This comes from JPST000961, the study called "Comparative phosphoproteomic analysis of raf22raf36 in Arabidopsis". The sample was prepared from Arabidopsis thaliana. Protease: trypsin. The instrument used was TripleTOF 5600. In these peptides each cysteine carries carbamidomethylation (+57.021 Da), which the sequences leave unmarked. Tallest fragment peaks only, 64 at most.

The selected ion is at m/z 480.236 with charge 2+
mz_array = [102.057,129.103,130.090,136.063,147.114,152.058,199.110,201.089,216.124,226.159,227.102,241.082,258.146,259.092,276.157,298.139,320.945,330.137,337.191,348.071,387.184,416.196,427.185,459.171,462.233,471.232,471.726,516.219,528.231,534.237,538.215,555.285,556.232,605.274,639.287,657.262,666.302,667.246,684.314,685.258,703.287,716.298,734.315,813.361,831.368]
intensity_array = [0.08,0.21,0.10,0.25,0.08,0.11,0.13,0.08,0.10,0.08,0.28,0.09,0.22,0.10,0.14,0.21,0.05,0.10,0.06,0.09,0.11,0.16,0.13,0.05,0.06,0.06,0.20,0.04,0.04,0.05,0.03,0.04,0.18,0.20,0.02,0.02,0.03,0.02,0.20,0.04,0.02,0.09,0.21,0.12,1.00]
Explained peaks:
mz,ion
147.114,y1
276.157,y2
534.237,y4
605.274,y5
734.315,y6
831.368,y7
416.196,y7^2
226.159,b2
555.285,b5
684.314,b6
813.361,b7
129.103,y1-H2O
258.146,y2-H2O
387.184,y3-H2O
716.298,y6-H2O
337.191,b3-H2O
666.302,b6-H2O
471.232,p-H2O^2
471.726,p-NH3^2
227.102,internal PE
241.082,internal EE-H2O
259.092,internal EE
298.139,internal PEA
459.171,internal EAEE
What it could be:
#1 KPEAEEEK, probability 0.99
PTMs: none | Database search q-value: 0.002 | Observed mass: 958.457 Da